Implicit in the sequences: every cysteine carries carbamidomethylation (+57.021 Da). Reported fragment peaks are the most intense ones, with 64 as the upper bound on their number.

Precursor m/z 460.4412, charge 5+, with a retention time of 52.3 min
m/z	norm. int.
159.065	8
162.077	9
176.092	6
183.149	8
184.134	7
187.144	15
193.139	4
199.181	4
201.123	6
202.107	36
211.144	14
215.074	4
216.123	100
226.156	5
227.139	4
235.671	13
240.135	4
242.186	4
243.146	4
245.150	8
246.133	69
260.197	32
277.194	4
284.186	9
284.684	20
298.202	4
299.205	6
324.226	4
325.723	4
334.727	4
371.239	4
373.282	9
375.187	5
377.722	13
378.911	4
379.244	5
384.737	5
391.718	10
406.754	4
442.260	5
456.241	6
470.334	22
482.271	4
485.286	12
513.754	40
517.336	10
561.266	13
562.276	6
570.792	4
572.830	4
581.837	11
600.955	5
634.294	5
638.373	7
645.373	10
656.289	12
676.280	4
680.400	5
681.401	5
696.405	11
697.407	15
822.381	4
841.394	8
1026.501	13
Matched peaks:
  187.144 y3²⁺
  235.671 y4²⁺
  242.186 y2-H2O
  260.197 y2
  324.226 int. PLI
  373.282 y3
  375.187 b9³⁺
  391.718 b6²⁺
  456.241 b7²⁺
  470.334 y4
  513.754 b8²⁺
  561.266 b14³⁺
  562.276 b9²⁺
  645.373 b5
  656.289 int. PKEEGD
  841.394 b14²⁺
  1026.501 b8
Possible peptides:
1. FLRVEHEDPKEEGDFPLIK, 0.99
PTMs: none
Molecular formula: C105H160N26O32
Calculated monoisotopic mass: 2297.1692 Da
Share of listed intensity explained: 31%
Bond coverage: 9 of 18
Likely also present: TLRPLDYGTVIK (3+), giving b3 371.239, y5 517.336, y6 680.400, b6 696.405

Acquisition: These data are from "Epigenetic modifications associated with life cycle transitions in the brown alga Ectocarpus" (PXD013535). The biological material was derived from Ectocarpus siliculosus. The digest was prepared with trypsin. The mass spectrometer used was Q Exactive HF-X, with HCD as the fragmentation method.